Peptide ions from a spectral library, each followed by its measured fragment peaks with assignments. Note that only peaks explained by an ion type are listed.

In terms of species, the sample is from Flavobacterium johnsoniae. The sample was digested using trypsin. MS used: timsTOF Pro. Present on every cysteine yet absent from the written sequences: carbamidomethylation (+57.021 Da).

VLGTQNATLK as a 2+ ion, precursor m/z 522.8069
270.183 2 b3
287.136 1 int(GTQ)
361.243 3 y3
464.269 4 y9-H2O²⁺
546.329 8 y5
657.365 1 y6-NH3
674.386 11 y6
767.399 1 b8-H2O
775.432 14 y7
814.448 18 y8-H2O
832.455 100 y8
928.522 13 y9-NH3
945.537 31 y9
Chance of being right: 99%